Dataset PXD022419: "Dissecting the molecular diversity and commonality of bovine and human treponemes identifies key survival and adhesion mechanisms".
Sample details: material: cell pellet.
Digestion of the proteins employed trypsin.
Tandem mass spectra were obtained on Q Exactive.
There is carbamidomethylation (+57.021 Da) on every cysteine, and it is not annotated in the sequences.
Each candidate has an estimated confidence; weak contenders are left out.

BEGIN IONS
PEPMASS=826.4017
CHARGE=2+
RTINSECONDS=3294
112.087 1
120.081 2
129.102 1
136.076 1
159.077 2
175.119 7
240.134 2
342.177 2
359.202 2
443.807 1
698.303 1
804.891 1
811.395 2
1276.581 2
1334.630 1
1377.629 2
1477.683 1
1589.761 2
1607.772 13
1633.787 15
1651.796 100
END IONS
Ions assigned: 112.087 is R-NH3 immonium; 120.081 is F immonium; 159.077 is b2; 175.119 is y1; 240.134 is b3-H2O; 342.177 is y3-NH3; 359.202 is y3; 698.303 is b7; 811.395 is b8; 1276.581 is y11-NH3; 1377.629 is y12-NH3; 1477.683 is b14; 1651.796 is precursor
Top hit: GTVTTSEIFFTSPSR, carrying a sodium ion in place of a proton (+21.982 Da) at an undetermined site, probability 0.40
Observed mass: 1650.789 Da